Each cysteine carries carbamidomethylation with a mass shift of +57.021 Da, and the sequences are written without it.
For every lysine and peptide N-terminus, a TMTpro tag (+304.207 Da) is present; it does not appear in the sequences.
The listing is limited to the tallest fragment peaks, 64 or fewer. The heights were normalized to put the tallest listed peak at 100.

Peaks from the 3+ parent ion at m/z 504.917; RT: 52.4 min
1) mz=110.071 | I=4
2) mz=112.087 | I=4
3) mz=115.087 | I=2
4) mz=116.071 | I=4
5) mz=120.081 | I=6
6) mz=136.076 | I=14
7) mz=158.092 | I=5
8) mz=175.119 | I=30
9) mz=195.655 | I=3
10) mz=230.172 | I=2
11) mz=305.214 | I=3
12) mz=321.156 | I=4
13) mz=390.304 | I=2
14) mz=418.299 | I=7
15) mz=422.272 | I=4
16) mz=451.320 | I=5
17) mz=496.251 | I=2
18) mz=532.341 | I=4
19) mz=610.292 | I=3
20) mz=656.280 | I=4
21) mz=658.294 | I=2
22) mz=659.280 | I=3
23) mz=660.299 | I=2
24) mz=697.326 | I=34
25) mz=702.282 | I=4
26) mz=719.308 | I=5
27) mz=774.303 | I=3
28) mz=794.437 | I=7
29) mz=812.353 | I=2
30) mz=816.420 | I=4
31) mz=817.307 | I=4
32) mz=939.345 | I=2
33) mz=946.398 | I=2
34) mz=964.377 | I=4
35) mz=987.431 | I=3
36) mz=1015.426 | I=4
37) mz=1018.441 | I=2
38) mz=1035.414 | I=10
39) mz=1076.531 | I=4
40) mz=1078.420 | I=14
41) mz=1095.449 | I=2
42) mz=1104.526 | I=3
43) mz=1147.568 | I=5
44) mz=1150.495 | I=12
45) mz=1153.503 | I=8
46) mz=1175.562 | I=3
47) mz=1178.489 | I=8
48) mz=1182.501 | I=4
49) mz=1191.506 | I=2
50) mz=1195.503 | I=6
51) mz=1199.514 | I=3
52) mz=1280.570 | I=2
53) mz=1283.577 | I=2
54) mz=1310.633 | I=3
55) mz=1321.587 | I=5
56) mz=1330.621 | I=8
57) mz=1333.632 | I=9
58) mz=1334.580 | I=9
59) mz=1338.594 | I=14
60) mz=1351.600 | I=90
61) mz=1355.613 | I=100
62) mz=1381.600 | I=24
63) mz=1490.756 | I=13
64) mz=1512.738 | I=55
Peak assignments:
| m/z | ion |
|---|---|
| 175.119 | y_1 +R |
| 496.251 | y_4 +SAY |
| 610.292 | y_5 +N |
| 697.326 | y_6 +S |
| 1095.449 | y_9 +NFD[Cation:Na] |
| 418.299 | b_1 +I |
| 532.341 | b_2 +N |
| 816.420 | b_4 +FD[Cation:Na] |
| 1104.526 | b_7 +SNS |
| 1175.562 | b_8 +A |
| 158.092 | y_1-17 |
| 321.156 | y_2-17 |
| 817.307 | y_7-17 |
| 964.377 | y_8-17 |
| 1078.420 | y_9-17 |
| 390.304 | a_1 |
| 1076.531 | a_7 |
| 1147.568 | a_8 |
| 1512.738 | precursor |
| 112.087 | immonium R-17 |
| 120.081 | immonium F |
| 136.076 | immonium Y |
| 305.214 | cleaved tag |
Matches:
- INFDSNSAYR with a sodium ion in place of a proton (+21.982 Da); the site is not settled: strong, 90%
Protein's organism: Rattus norvegicus

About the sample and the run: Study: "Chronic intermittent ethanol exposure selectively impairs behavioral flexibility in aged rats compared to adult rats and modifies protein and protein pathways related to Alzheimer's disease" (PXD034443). Organism(s): Rattus norvegicus. Recorded for this sample: material: hippocampus; time: aged (70 weeks old at start); tmt mix: ethanol gavage and water gavage rats; fraction: 4. Cleavage enzyme: trypsin. These spectra were measured on Q Exactive HF.